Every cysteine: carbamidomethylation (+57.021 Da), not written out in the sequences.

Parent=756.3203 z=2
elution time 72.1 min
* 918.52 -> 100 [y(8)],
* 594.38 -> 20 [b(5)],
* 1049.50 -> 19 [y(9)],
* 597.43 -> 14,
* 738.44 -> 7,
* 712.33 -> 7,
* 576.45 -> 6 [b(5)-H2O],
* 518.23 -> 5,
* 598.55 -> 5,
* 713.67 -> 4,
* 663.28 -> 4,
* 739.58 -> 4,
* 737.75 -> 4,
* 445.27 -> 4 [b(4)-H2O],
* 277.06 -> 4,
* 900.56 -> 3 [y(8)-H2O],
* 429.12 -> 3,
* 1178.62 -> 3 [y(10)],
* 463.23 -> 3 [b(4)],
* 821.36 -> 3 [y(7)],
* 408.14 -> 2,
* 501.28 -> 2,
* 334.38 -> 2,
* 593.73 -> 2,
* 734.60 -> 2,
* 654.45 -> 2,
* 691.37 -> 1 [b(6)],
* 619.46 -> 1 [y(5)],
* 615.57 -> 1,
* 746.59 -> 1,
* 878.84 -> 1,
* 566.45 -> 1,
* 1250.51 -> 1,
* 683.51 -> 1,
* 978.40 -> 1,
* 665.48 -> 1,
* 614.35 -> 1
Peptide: GEFEMPSDDEISR (confident)
Mods: none | Monoisotopic mass: 1510.6246 Da | Explained intensity: 66% | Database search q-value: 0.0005 | From protein: Serine/threonine-protein kinase GIN4 (GIN4, Q12263) | Position in protein: 248-260 | Order taken from the database: G1-F3, S7-D8, D9-R13

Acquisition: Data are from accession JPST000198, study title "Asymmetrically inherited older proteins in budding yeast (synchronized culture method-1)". Organism: Saccharomyces cerevisiae. The proteins had been digested by trypsin. Instrument: LTQ Orbitrap. Expect fragment mass errors of up to 0.5 m/z.